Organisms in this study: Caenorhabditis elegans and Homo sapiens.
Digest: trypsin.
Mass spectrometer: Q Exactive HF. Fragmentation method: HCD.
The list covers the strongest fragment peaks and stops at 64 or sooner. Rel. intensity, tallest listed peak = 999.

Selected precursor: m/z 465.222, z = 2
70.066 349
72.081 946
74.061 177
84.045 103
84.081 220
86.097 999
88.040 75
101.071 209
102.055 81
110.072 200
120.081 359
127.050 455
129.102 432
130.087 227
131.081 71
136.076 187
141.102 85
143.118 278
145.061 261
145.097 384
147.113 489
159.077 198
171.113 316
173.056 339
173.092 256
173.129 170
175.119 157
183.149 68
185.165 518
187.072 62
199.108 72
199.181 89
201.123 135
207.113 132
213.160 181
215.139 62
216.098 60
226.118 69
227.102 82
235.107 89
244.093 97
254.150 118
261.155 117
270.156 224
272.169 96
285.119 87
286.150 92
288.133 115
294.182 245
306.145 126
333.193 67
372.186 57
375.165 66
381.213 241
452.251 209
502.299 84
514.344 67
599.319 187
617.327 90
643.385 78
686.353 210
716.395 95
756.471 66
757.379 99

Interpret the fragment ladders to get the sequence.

The 2+ precursor ion, m/z 465.222, has neutral mass 928.429 Da.

y ions read from the C-terminal end; the starting point is water plus a proton (19.018):
y1 147.113: +128.095 = K
y2 294.182: +147.069 = F
y3 381.213: +87.031 = S
y4 452.251: +71.038 = A
y5 599.319: +147.068 = F
y6 686.353: +87.034 = S
Final y -> MH+: 243.08 = a mass that would fit D + Q, or E + N, or G + W

From a start of one proton (1.007), the b ions read from the N-terminal end:
b2 173.056: +172.049 = a mass that would fit D + G
b3 244.093: +71.037 = A

Result: [gap 172.049]ASFASFK, incomplete where a mass is shown.

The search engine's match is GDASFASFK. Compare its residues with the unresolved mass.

172.049 = GD (calculated 172.048)
Whole peptide: calculated 928.429 Da, measured 928.429.

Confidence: 99%
Fragment assignments:
- y(1), 147.113
- y(2), 294.182
- y(3), 381.213
- y(4), 452.251
- y(5), 599.319
- y(6), 686.353
- b(2), 173.056
- b(3), 244.093
- y(1)-H2O, 129.102
- y(1)-NH3, 130.087
- a(2), 145.061
- a(3), 216.098
- internal ASF-H2O, 288.133
- internal ASF, 306.145
- immonium K-NH3, 84.081
- immonium D, 88.040
- immonium F, 120.081